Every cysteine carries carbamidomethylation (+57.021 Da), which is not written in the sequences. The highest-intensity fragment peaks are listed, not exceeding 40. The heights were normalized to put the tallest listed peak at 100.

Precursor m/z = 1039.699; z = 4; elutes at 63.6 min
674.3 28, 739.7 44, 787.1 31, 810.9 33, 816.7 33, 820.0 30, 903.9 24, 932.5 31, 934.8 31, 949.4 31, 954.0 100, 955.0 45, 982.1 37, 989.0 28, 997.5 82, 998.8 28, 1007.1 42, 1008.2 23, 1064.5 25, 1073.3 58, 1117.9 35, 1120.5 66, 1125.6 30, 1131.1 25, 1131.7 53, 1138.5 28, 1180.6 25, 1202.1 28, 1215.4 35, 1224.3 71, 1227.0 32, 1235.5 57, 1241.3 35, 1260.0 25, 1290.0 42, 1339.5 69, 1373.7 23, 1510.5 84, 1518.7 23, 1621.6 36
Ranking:
1. QLYDHMIDDSM(ox)ICAGNLQKPGQDTCQGDSGGPLTCEK	0.45
2. QLYDHM(ox)IDDSMICAGNLQKPGQDTCQGDSGGPLTCEK	0.40
Species: Homo sapiens; Neutral mass: 4154.767 Da
Identified fragments for the first candidate: 674.3 = b11-H2O(2+), 816.7 = y23(3+), 820.0 = b13(2+), 954.0 = y18(2+), 997.5 = b17(2+), 1120.5 = y11, 1125.6 = b19(2+), 1138.5 = y21(2+), 1224.3 = y23(2+), 1241.3 = b34(3+), 1260.0 = y24(2+), 1339.5 = y25(2+), 1518.7 = b26(2+)

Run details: The sample was prepared from Homo sapiens. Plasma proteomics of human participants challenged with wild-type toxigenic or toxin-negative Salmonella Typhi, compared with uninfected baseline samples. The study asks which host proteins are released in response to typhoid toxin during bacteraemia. Plasma immunodepleted of 14 abundant proteins (MARS-14), acetone precipitated, S-Trap trypsin digestion; nanoLC (125 min gradient, C18) on Orbitrap Elite, label-free quantification with MaxQuant. Digestion was done with trypsin. Instrument = LTQ Orbitrap Elite; fragmentation = CID. Fragments were measured at unit resolution, so match them within 0.5 m/z.